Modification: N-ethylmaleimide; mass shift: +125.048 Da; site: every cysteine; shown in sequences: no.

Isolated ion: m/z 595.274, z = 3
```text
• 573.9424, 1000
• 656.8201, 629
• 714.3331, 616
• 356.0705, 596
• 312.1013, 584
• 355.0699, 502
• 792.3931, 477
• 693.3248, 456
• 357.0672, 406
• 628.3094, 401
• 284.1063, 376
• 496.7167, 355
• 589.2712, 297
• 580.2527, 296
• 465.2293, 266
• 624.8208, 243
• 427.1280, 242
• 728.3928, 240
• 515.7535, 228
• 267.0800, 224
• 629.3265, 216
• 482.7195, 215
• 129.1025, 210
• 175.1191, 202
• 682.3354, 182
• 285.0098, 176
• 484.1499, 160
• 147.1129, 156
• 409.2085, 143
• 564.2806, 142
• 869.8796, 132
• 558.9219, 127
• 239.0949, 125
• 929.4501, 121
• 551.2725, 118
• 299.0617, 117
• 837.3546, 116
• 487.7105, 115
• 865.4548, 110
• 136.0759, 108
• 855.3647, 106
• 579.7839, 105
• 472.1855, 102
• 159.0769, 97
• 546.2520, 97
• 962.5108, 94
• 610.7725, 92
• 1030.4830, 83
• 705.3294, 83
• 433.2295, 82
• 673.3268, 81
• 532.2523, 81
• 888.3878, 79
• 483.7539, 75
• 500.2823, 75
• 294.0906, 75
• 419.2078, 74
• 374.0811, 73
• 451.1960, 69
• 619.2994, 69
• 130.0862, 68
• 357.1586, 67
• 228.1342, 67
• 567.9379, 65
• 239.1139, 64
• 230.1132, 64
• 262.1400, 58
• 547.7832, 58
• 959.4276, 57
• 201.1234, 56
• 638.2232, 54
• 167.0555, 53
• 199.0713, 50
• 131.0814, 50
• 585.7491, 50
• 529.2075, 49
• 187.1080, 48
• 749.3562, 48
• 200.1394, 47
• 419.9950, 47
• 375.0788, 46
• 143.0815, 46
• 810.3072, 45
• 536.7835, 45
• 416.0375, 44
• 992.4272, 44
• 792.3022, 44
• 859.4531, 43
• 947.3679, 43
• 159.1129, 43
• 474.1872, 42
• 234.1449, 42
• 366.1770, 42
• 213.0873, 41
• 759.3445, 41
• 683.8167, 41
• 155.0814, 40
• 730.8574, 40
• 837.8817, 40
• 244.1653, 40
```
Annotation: y(1) +R (175.1191), y(3) +M(ox)E (451.1960), y(4) +I (564.2806), y(5) +E (693.3248), y(6) +V (792.3931), y(7) +H (929.4501), y(7)^2 (465.2293), y(8)^2 +T (515.7535), y(9)^2 +A (551.2725), y(10)^2 +G (579.7839), y(11)^2 +P (628.3094), y(12)^2 +G (656.8201), y(13)^2 +D (714.3331), b(2) +CK (357.1586), b(3) +D (472.1855), b(4) +G (529.2075), b(8) (855.3647), b(9) +H (992.4272), b(9)^2 (496.7167), b(10)^2 +V (546.2520), b(11)^2 +E (610.7725), y(4)-CH4SO (500.2823), y(5)-CH4SO (629.3265), y(6)-CH4SO (728.3928), y(7)-CH4SO (865.4548), y(7)-CH4SO^2 (433.2295), y(8)-CH4SO^2 (483.7539), y(10)-CH4SO^2 (547.7832), y(11)-H2O^2 (619.2994), y(12)-CH4SO^2 (624.8208), y(13)-CH4SO^2 (682.3354), y(13)-H2O^2 (705.3294), b(8)-H2O (837.3546), b(9)-H2O^2 (487.7105), precursor-CH4SO^3 (573.9424), precursor-H2O^3 (589.2712), internal GAT (230.1132), internal HVE (366.1770)
Possible identities:
- CKDGPGATHVEIM(ox)ER (99%)
Mods: oxidation on M13; Calculated monoisotopic mass: 1782.8029 Da; Backbone bonds with an ion: 12 of 14; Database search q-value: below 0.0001; Source protein: DNA replication licensing factor Mcm2 (Mcm2, P49735); Protein positions: 826-840; Taxon: Drosophila melanogaster; Order taken from the database: C1-K2, M13-E14

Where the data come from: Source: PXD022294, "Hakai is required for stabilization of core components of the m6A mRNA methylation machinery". The material is from Drosophila melanogaster. Protease used: trypsin. Fragmentation was carried out by HCD, with Q Exactive Plus as the instrument.